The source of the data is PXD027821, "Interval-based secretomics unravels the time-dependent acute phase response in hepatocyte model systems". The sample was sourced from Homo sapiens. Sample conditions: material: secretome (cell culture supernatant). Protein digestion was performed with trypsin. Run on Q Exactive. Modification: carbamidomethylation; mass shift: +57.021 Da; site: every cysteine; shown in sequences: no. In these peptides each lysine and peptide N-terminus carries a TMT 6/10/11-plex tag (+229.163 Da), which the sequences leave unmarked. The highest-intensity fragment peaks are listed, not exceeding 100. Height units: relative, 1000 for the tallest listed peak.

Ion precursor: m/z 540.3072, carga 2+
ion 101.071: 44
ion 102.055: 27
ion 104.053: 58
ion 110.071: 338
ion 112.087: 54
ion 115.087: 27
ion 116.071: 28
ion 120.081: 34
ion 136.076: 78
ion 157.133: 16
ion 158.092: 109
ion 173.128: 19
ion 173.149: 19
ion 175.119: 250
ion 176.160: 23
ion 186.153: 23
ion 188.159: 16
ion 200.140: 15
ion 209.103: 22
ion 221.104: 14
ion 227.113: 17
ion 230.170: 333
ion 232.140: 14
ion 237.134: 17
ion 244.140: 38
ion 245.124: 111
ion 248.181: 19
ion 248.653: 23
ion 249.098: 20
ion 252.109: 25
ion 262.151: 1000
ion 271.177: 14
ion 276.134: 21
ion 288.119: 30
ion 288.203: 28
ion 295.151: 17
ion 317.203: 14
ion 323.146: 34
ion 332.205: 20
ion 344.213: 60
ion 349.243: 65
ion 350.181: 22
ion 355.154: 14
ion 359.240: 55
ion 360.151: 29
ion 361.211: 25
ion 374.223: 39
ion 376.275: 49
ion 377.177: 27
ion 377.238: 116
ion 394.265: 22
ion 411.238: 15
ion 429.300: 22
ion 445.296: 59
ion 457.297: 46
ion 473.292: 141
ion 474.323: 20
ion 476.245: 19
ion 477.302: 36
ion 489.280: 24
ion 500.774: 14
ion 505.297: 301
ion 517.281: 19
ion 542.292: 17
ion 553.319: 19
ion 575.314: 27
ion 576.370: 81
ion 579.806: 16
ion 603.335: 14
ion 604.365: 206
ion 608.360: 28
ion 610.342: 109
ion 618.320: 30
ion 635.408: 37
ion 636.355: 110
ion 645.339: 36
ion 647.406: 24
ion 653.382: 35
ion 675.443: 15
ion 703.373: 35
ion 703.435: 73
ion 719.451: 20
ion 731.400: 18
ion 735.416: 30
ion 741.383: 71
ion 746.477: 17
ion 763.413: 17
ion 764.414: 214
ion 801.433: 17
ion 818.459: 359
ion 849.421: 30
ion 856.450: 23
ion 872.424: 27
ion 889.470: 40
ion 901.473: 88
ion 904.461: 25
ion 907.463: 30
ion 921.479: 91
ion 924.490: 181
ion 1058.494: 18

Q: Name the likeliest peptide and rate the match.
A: FQVVDSR
Certainty: very strong

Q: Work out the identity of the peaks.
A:
ion	m/z
Imm-Q	101.071
Imm-R-NH3	112.087
Imm-F	120.081
y1-NH3	158.092
y1	175.119
intact tag	230.170
y2-H2O	244.140
y2-NH3	245.124
y2	262.151
a1	349.243
y3-NH3	360.151
y3	377.177
b1	377.238
y4	476.245
a2	477.302
b2	505.297
y5	575.314
a3	576.370
b3	604.365
a4	675.443
y6	703.373
b4	703.435
b5-NH3	801.433
b5	818.459

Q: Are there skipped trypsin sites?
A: No missed cleavages.

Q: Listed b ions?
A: b1, b2, b3, b4 and b5.

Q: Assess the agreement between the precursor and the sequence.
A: The m/z should be 540.3060 in theory, so the error is +2.3 ppm.

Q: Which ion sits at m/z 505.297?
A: Ion: b2. m/z: 505.297. Corresponds to the first 2 residues (FQ), charge 1+.